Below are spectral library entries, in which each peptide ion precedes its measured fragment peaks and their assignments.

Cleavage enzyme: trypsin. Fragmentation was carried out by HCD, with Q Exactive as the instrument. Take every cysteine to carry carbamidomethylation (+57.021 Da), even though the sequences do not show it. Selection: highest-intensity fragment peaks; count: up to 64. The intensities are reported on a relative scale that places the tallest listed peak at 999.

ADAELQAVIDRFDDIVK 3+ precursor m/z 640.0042
136.076	118	?
141.066	589	?
147.113	615	y1
155.081	77	?
159.076	534	a2
173.092	191	internal AE-CO
187.071	999	b2
197.128	76	?
200.103	77	internal QA
201.087	463	internal AE
212.103	95	?
215.139	87	?
219.149	351	?
225.123	75	?
230.113	92	a3
242.150	214	internal LQ
246.181	433	y2
247.144	138	?
258.108	417	b3
298.104	75	internal DAE-H2O
313.187	102	internal LQA
314.171	103	internal AEL
316.114	236	internal DAE
341.146	178	?
353.182	91	?
359.156	87	a4
359.265	213	y3
369.140	120	b4-H2O
387.151	226	b4
429.198	78	internal DAEL
474.293	140	y4
521.752	81	?
560.803	113	y9++
575.339	76	?
610.337	89	y10++
645.856	323	y11++
688.423	140	?
700.879	82	y12-H2O++
701.374	195	y12-NH3++
709.885	417	y12++
762.341	102	?
766.427	584	y13++
822.443	113	?
830.948	232	y14++
861.407	87	?
866.468	240	y15++
892.488	80	y7
901.536	104	?
924.483	110	?
932.447	219	?
1030.578	173	?
1043.478	99	?
1045.537	97	?
1060.503	170	?
1120.600	147	y9
1173.589	272	?
1219.670	126	y10
1272.661	82	?
1286.673	102	?
1290.704	176	y11
1302.632	114	?
1373.672	157	?
1385.743	85	?
1486.759	70	?
Confidence: 99%

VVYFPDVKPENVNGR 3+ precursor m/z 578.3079
120.081	170	immonium F
129.102	375	?
136.076	581	immonium Y
147.113	33	?
171.113	49	?
171.149	639	a2
175.119	98	y1
180.102	119	?
185.092	51	internal PD-CO
191.085	47	?
197.129	39	?
199.108	33	?
199.144	376	b2
201.123	95	?
204.134	34	?
213.087	422	internal PD
215.139	144	?
226.119	35	?
228.171	112	internal VK
229.118	53	?
235.144	53	internal VY-CO
243.134	104	?
261.126	41	?
263.139	48	internal VY
283.144	314	internal YF-CO
284.161	55	?
286.139	53	?
299.669	40	?
311.139	82	internal YF
312.155	296	internal PDV
317.218	44	?
346.183	38	y3
360.155	58	internal FPD
362.207	87	b3
393.198	101	y7++
400.231	70	?
408.882	49	?
409.217	50	?
431.229	51	?
440.250	84	internal PDVK
457.247	110	y8++
494.273	38	?
498.739	38	?
506.780	109	y9++
559.296	57	y5
564.294	54	y10++
598.331	291	?
599.313	85	?
612.820	473	y11++
686.354	110	y12++
688.338	39	y6
706.352	72	?
715.438	33	?
744.436	37	?
767.886	65	y13++
785.390	999	y7
873.481	43	?
913.485	160	y8
915.515	109	?
1012.555	83	y9
1024.464	47	?
1044.559	38	?
1127.583	52	y10
1224.634	159	y11
Confidence: 99%

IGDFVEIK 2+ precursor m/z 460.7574
69.070	48	?
70.066	67	?
72.081	28	immonium V
84.081	27	immonium K-NH3
86.097	999	immonium L/I
91.926	13	?
110.071	14	?
115.087	24	?
120.081	52	immonium F
129.102	41	y1-H2O
130.086	27	y1-NH3
136.076	42	?
143.118	35	a2
147.113	58	y1
157.133	40	?
171.112	59	b2
175.119	10	?
185.128	10	?
215.138	12	?
217.133	15	?
229.118	22	internal VE
244.165	13	?
246.133	21	?
247.144	10	internal FV
251.102	31	?
260.150	14	?
260.196	75	y2
263.102	17	internal DF
286.139	20	b3
320.123	36	internal GDF
368.196	24	?
371.228	34	y3-H2O
376.186	16	internal FVE
389.238	24	y3
391.196	18	?
419.191	24	internal GDFV
488.307	16	y4
490.262	12	?
491.211	13	internal DFVE
498.340	13	?
548.234	29	?
635.375	28	y5
638.332	10	?
735.384	11	?
750.400	23	y6
807.423	83	y7
Confidence: 99%